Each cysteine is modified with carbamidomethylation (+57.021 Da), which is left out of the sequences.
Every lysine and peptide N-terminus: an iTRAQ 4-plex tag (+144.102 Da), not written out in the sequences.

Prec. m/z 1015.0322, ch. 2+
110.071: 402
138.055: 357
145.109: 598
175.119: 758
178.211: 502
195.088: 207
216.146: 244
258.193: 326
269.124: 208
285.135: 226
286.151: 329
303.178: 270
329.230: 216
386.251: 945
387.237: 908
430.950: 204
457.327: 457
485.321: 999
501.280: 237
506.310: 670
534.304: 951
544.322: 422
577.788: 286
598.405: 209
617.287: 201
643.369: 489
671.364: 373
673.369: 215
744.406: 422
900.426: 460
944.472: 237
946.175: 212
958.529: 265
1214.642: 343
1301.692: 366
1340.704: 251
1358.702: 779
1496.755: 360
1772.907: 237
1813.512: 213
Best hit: LEFHGSQQTLAEQLQR, firm
Calculated mass: 2028.0510 Da | From protein: Probable D-lactate dehydrogenase, mitochondrial (Ldhd, Q7TNG8) | Position in protein: 303-318 | Protein's organism: Mus musculus | Measured neutral mass: 2028.050 Da | Peptide ends: one end was not made by the enzyme
Peaks accounted for: 110.071: Imm-H; 145.109: intact tag; 175.119: y1; 195.088: internal HG; 258.193: b1; 285.135: internal FH; 286.151: y2-NH3; 303.178: y2; 387.237: b2; 506.310: a3; 534.304: b3; 544.322: y4; 577.788: b9-H2O++; 643.369: a4; 671.364: b4; 673.369: y5; 744.406: y6; 958.529: y8; 1214.642: y10; 1301.692: y11; 1340.704: y12-H2O; 1358.702: y12

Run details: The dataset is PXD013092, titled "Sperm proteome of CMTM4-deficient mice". The analysed material came from Mus musculus. Sample conditions: material: sperm; itraq mix: Cmtm4 knockout and wild type. Protease for the digest: trypsin. The measurements were made on Q Exactive.